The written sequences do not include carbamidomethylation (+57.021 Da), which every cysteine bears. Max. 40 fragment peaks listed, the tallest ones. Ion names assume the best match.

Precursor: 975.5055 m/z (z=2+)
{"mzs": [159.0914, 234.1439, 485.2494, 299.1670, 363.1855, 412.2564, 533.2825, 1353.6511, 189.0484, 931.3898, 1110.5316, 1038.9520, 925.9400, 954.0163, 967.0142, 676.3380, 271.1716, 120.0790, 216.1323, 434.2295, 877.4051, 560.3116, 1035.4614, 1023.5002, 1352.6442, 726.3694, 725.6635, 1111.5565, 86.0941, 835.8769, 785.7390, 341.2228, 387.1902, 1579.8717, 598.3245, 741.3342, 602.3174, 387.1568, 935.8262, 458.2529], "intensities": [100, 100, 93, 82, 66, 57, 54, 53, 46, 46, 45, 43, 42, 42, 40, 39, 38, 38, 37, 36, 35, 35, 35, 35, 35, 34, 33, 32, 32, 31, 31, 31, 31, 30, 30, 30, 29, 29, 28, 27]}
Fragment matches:
234.14,y2+
363.19,y3+
434.23,y4+
533.28,y5+
1023.50,y9+
1110.53,y10+
1352.64,y12+
485.25,b5+
598.32,b6+
216.13,y2-H2O+
602.32,y6-H2O+
299.17,internal GGAL
86.09,imm(L/I)
120.08,imm(F)
159.09,imm(W)
1353.65,y12+ isotope
Proposed peptide: WGGALLELSQFQSVAESK
Confidence: fairly high
Next best: none close
Modifications: none
Formula: C88H136N22O28
Monoisotopic mass: 1948.9894 Da
Explained intensity: 50%
Bond coverage: 8 of 17
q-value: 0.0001
Protein match: Mitochondrial import receptor subunit TOM20 (L484_001647, W9SL37)
Position in protein: 38-55
Stretches of unproven order: W1-L5, E7-L8, Q10-S13, S17-K18

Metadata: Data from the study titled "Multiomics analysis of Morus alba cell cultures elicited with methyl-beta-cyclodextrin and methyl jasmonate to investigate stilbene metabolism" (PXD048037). Biological source: Morus alba. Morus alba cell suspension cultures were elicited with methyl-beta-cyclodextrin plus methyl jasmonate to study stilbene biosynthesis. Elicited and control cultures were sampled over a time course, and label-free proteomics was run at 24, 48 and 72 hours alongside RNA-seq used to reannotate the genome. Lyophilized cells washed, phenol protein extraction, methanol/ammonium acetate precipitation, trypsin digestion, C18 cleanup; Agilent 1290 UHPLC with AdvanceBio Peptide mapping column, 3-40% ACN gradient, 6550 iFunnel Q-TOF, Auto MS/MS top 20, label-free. Cleavage enzyme: trypsin. Instrument: 6550 iFunnel Q-TOF LC/MS, CID.